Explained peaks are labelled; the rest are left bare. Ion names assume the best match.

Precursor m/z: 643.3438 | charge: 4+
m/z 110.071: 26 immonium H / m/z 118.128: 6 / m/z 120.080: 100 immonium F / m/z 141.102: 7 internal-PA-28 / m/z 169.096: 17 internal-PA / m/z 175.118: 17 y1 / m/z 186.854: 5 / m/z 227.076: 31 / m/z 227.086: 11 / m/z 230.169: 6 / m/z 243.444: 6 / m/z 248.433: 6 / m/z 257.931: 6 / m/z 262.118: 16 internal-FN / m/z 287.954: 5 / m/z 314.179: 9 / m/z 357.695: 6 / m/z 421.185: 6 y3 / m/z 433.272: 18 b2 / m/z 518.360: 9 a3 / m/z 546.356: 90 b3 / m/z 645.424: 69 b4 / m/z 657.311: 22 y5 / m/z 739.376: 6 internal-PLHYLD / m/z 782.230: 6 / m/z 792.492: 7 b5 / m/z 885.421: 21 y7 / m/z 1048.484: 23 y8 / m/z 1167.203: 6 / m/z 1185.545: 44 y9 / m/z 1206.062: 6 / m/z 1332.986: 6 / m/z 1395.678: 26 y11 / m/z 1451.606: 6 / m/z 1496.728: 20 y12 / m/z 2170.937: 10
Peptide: (tmtpro)-AGLVFNPATPLHYLDHVMDR (confidence 99%)
Modifications: a TMTpro tag on the N-terminus | Error: +1.0 ppm | Matched intensity: 80% | Bond coverage: 12 of 19 | Precursor neutral mass: 2569.346 Da

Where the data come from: The proteins were cleaved with trypsin. Instrument of acquisition: Orbitrap Exploris 480. Fragment m/z values are singly charged equivalents where a charge could be assigned, and as recorded otherwise.